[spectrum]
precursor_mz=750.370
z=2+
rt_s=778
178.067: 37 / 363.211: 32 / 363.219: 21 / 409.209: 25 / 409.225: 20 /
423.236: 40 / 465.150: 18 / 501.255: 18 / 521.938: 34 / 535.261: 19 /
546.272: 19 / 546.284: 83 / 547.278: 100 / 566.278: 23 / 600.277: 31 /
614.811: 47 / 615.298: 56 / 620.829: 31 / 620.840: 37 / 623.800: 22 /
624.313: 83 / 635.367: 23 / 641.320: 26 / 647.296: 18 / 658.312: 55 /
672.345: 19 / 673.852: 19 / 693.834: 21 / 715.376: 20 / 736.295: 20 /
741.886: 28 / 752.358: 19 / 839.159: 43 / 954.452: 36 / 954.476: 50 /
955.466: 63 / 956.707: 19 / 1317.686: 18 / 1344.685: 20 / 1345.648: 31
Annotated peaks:
* 423.236 = y4
* 954.476 = y9
* 546.272 = y10(2+)
* 614.811 = y11(2+)
* 658.312 = y12(2+)
* 693.834 = y13(2+)
* 409.225 = b4
* 546.284 = b5
* 1344.685 = b13
Candidate sequences:
1) LASHHPADFTPAVH | 90%
Share of listed intensity explained: 26%
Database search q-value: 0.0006

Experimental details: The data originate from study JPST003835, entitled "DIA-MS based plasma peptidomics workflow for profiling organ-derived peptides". Sample species: Mus musculus. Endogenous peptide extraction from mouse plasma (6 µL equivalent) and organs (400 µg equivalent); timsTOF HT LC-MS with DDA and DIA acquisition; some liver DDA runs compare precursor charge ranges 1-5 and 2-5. Experimental condition: material: liver; extract: endogenous peptide extract. Protease: none. These spectra were measured on timsTOF HT.